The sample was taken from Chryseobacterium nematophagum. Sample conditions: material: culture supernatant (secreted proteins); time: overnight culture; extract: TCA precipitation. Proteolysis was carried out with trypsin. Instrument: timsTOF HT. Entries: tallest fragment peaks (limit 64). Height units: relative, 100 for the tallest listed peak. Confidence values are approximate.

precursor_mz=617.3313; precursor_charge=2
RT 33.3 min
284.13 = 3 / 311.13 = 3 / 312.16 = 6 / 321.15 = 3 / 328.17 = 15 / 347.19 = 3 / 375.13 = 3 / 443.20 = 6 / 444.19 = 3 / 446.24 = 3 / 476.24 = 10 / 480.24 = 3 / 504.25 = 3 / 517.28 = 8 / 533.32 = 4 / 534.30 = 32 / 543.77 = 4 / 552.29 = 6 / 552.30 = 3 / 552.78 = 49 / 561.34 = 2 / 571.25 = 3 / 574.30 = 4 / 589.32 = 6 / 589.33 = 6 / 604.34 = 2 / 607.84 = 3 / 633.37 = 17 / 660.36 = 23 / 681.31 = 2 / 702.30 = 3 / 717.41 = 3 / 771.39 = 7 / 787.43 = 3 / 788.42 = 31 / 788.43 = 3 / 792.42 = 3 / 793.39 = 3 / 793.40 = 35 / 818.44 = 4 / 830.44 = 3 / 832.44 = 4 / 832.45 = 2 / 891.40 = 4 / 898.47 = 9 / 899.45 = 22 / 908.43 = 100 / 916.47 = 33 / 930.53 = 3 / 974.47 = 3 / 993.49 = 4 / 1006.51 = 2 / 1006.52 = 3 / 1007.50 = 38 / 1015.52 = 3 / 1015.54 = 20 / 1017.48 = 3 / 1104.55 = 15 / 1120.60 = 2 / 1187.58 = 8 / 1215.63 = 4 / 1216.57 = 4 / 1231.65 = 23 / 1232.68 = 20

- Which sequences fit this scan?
  - AFVQQAIEEAK [almost certain]

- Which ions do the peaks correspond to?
  347.19 = y3 +EAK | 476.24 = y4 +E | 589.32 = y5 +I | 660.36 = y6 +A | 788.42 = y7 +Q | 916.47 = y8 +Q | 1015.54 = y9 +V | 446.24 = b4 | 574.30 = b5 +Q | 771.39 = y7-17 | 898.47 = y8-18 | 899.45 = y8-17

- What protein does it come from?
  Isocitrate dehydrogenase [NADP] (D1631_09375, A0A3M7TF30), residues 235 to 245; the same sequence is also encoded elsewhere (other genes: 1).

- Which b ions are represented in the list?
  b4 and b5.

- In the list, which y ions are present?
  y3, y4, y5, y6, y7, y8 and y9.

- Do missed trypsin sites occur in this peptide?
  There are none.